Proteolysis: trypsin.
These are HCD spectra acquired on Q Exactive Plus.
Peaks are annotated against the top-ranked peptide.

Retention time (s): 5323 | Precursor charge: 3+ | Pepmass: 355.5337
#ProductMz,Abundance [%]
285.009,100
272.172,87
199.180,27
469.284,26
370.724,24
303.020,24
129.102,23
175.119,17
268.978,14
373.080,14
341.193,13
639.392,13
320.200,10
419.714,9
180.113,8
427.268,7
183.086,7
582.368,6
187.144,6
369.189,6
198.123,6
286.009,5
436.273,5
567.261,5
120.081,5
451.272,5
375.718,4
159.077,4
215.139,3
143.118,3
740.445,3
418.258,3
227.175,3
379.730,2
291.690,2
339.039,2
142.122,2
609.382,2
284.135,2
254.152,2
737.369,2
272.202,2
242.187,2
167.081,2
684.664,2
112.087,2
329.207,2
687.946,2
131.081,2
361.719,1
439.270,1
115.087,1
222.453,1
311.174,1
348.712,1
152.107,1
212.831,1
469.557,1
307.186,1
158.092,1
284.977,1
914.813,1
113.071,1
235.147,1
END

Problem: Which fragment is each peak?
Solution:
175.119 → y1
272.172 → y2
567.261 → y4
284.135 → y4++
737.369 → y6
369.189 → y6++
419.714 → y7++
227.175 → b2
158.092 → y1-NH3
341.193 → y3-H3PO4
469.284 → y4-H3PO4
235.147 → y4-H3PO4++
582.368 → y5-H3PO4
291.690 → y5-H3PO4++
639.392 → y6-H3PO4
320.200 → y6-H3PO4++
740.445 → y7-H3PO4
370.724 → y7-H3PO4++
427.268 → y8-H3PO4++
199.180 → a2
131.081 → int. TG-CO
159.077 → int. TG
187.144 → int. LT-CO
215.139 → int. LT
242.187 → int. IK
112.087 → immonium R-NH3

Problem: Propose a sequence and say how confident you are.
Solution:
- LLTGIKS(+79.97)PR (near certain, 99%)

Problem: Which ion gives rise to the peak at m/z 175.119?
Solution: mz=175.119; ion=y1; description=the last residue (R), charge 1+

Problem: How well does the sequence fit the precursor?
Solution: Error in ppm: +0.2 (calculated m/z 355.5336).

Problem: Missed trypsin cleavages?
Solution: n = 1; after K6.